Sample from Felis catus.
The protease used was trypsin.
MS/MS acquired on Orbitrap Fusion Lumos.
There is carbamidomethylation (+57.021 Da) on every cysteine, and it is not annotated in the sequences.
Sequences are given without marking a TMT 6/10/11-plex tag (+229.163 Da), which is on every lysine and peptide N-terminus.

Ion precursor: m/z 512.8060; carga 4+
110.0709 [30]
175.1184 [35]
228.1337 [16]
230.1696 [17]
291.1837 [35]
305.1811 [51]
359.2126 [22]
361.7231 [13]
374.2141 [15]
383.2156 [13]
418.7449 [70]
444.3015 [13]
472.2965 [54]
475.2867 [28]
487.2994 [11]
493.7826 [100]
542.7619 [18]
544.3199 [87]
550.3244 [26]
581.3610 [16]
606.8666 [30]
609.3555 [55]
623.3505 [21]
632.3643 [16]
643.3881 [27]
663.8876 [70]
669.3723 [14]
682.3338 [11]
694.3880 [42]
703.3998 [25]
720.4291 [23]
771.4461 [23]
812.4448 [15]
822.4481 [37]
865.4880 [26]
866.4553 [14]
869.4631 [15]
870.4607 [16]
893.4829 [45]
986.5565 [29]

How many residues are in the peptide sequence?
The peptide is 13 residues long.

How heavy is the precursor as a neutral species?
Evaluating 4 × (m/z − 1.00728) gives 2047.195 Da.

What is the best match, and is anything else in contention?
ELHINLIPNKQDR - 99%

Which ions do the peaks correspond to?
493.7826 y_6++, 663.8876 y_9++, 418.7449 b_5++, 609.3555 b_3, 472.2965 b_2, 305.1811 b_3++, 175.1184 y_1, 606.8666 y_8++, 110.0709 imm(H), 986.5565 y_6, 475.2867 b_6++, 550.3244 y_7++, 720.4291 y_10++, 359.2126 b_1, 230.1696 tag ion, 228.1337 int(IN), 581.3610 a_3, 812.4448 int(PNKQD), 361.7231 b_4++, 444.3015 a_2

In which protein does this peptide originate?
Heat shock protein 90 alpha family class A member 1 (HSP90AA1, A0ABI7XXT9), residues 130 to 142.

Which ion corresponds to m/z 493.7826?
The peak at m/z 493.7826 belongs to y_6++, i.e. the last 6 residues (PNKQDR), charge 2+.

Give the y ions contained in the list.
y1, y6, y7, y8, y9 and y10.

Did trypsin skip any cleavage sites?
1, on the C-terminal side of K10.